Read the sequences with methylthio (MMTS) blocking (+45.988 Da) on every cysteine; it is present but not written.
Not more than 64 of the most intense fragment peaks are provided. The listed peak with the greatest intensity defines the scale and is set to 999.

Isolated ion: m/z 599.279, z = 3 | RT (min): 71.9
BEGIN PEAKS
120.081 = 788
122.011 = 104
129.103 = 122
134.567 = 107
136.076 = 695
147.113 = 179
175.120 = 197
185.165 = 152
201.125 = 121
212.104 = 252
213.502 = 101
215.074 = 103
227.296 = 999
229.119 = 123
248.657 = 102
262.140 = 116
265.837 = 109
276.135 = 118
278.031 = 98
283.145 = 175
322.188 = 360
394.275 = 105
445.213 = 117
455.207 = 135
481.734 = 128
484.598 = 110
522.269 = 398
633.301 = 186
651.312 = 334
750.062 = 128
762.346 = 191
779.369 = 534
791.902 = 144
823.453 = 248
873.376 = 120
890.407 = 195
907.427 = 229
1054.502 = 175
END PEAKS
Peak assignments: {"175.12": "y1 +R", "322.19": "y2 +F", "522.27": "y4 +AE", "651.31": "y5 +E", "779.37": "y6 +Q", "907.43": "y7 +Q", "1054.50": "y8 +F", "633.30": "y10^2+ +PN", "762.35": "y6-NH3", "890.41": "y7-NH3", "445.21": "y7-H2O^2+", "201.13": "internal DI-CO", "212.10": "internal PN", "229.12": "internal DI", "276.14": "internal FQ", "120.08": "F immonium"}
Putative peptide: SDIQSPNFQQEAEFR (firm)
Monoisotopic mass: 1794.8173 Da; Intensity explained: 50%; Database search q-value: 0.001; Observed mass: 1794.815 Da; Residues the ladder does not order: S1-S5, P6-N7, A12-E13

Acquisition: Sample species: Arabidopsis thaliana. Experimental condition: strain: Col-0; material: seedlings, 7-day-old; extract: streptavidin pull-down of biotinylated proteins, on-bead trypsin digest. Digestion was done with trypsin. Run on Orbitrap Exploris 480, fragmented with HCD.